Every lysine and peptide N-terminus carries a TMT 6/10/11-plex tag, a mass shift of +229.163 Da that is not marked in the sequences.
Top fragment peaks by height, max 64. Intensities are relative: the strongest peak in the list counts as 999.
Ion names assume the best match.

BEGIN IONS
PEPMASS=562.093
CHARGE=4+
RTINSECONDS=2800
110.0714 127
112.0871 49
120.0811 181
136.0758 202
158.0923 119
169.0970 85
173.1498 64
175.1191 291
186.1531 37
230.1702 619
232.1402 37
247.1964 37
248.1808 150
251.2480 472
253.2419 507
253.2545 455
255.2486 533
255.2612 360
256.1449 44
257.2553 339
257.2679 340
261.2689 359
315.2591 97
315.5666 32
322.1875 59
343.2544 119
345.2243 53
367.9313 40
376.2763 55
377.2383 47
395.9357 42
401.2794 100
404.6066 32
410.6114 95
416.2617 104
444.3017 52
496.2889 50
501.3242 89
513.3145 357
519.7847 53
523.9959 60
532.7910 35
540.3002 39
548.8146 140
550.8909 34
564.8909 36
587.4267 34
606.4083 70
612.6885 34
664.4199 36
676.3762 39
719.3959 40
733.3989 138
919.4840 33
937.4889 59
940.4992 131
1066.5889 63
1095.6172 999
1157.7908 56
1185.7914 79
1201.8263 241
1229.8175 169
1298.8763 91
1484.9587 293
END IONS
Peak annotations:
mz,ion
175.1191,y1
232.1402,y2
345.2243,y3
416.2617,y4
513.3145,y5
676.3762,y6
733.3989,y7
919.4840,y8
587.4267,b1
315.5666,b2^3+
564.8909,b4^2+
1229.8175,b5
410.6114,b5^3+
523.9959,b8^3+
158.0923,y1-17
496.2889,y5-17
606.4083,b5-18^2+
1201.8263,a5
112.0871,imm(R-17)
136.0758,imm(Y)
230.1702,tag ion
Proposed peptide: KKPSTPWGYPALGR
How sure: 0.99
Mods: only the fixed ones
Chemical formula: C97[13C]12H172N23[15N]3O24
Calculated mass: 2244.3351 Da
Intensity explained: 29%
Cleavages seen: 12 of 13
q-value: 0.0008
Precursor neutral mass: 2244.343 Da
Residues whose order the peaks leave open: P3-S4

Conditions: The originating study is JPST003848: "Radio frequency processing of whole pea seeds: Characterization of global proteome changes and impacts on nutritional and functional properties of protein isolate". The sample under study is from Lathyrus oleraceus subsp. oleraceus. Recorded for this sample: material: seed protein isolate. Digest: trypsin. The instrument used was Q Exactive.